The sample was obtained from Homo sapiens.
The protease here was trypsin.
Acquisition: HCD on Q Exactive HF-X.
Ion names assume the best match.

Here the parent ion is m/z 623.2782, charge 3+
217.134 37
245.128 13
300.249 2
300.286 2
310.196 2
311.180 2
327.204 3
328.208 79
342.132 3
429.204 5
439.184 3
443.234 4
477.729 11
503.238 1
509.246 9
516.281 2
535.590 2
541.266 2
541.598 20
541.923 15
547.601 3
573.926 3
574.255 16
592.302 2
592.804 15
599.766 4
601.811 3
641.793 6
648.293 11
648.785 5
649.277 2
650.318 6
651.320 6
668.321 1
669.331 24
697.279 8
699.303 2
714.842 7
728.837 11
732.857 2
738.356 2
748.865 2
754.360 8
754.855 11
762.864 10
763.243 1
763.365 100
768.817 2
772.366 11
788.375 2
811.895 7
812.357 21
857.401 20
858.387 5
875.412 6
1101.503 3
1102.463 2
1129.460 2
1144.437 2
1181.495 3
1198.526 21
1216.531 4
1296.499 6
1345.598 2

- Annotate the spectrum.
  * 217.134 = a2
* 245.128 = b2
* 310.196 = y2-H2O
* 311.180 = y2-NH3
* 328.208 = y2
* 342.132 = int(PED)
* 439.184 = int(PPED)
* 443.234 = y3
* 574.255 = y13+++
* 592.804 = y9-H3PO4++
* 641.793 = y9++
* 648.785 = b10++
* 650.318 = y10-H3PO4++
* 651.320 = y5-H2O
* 669.331 = y5
* 699.303 = y10++
* 714.842 = y11-H3PO4++
* 738.356 = y6-H3PO4
* 763.365 = y12-H3PO4++
* 788.375 = int(PEDFR(+6.02)H)
* 811.895 = y13-H3PO4++
* 812.357 = y12++
* 875.412 = y7-H3PO4
* 1181.495 = b9-H2O

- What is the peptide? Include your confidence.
  FPPEDFR(+6.02)HS(+79.97)PEDFR(+6.02) (confident)